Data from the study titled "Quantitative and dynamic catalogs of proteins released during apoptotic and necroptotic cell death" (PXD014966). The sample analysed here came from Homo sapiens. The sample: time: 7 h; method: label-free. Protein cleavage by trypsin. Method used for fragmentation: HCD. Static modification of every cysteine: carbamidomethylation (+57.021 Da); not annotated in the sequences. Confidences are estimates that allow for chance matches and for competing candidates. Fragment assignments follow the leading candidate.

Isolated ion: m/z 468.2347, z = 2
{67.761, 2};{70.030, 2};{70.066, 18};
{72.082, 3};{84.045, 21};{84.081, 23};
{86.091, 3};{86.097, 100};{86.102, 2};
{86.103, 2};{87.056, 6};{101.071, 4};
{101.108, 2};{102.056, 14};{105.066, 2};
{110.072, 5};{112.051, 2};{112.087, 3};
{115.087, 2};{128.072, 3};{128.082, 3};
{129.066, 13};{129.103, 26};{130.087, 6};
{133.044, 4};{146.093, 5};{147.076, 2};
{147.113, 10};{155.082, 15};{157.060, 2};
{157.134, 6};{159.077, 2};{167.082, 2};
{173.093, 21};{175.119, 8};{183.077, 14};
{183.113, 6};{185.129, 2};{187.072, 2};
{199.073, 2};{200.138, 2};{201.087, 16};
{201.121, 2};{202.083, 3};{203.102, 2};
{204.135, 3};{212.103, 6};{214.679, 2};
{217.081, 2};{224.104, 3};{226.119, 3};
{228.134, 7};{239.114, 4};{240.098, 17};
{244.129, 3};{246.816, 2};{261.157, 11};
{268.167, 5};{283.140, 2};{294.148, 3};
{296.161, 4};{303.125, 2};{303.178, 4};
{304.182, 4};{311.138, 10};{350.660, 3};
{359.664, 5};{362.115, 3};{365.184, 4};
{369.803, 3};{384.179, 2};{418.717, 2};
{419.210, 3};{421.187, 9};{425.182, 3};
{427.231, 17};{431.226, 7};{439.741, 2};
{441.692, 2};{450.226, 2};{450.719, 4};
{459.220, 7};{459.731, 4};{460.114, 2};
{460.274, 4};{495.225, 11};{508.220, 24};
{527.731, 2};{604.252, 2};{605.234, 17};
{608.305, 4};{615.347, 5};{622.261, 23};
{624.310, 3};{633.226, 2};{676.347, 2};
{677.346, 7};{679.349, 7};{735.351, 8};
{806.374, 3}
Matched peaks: imm L/I 86.097, y1-H2O 129.103, imm K-NH3 84.081, imm Q-NH3 84.045, b2-NH3 240.098, y4 495.225, b3-NH3 311.138, y1 147.113, y6 679.349, y4-CH4SO 431.226, y1-NH3 130.087, imm N 87.056, y6-CH4SO 615.347, b2-H2O 239.114, a1 101.071, y5 608.305, y2 294.148, b6-H2O 624.310, imm K 101.108
Peptide call: QQALSNM(ox)K - firm, 99%
Theoretical neutral mass: 934.4542 Da; Precursor mass error: +0.7 ppm; Matched intensity: 39%; Bond coverage: 5 of 7; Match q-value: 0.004; Protein match: Rho GTPase-activating protein 15 (ARHGAP15, Q53QZ3); Position in protein: 122-129; Protein's organism: Homo sapiens; Order not shown by the fragments: S5-N6